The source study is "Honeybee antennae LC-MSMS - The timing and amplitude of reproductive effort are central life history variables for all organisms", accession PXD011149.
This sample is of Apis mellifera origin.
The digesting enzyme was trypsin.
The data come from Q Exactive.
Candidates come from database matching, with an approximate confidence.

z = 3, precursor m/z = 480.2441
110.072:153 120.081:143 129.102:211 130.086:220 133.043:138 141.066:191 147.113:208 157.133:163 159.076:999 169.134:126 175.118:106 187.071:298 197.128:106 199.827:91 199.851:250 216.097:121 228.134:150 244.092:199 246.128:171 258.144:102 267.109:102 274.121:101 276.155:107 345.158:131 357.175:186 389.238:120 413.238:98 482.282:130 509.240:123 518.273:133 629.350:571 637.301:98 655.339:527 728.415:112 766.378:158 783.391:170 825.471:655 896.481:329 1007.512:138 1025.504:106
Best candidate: DALNELQHELEK (confidence 99%)
Modified residues: none | Calculated monoisotopic mass: 1437.7100 Da | Share of listed intensity explained: 55% | Bond coverage: 7 of 11 | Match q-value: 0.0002 | Taxon: Apis mellifera | Observed mass: 1437.710 Da | Order not fixed by the main ion series: D1-A2, L3-E5, H8-E9
Peak labels: 147.113 y1; 276.155 y2; 389.238 y3; 655.339 y5; 783.391 y6; 896.481 y7; 187.071 b2; 129.102 y1-18; 130.086 y1-17; 258.144 y2-18; 1007.512 y8-18; 766.378 b7-18; 159.076 a2; 216.097 int. NE-28; 228.134 int. LN; 244.092 int. NE; 267.109 int. HE; 357.175 int. LNE; 110.072 imm(H)
Another precursor seems to contribute: GTC[Carbamidomethyl]IAIPVFGLHR [z=3] - 175.118 y1; 482.282 y4; 629.350 y5; 728.415 y6; 825.471 y7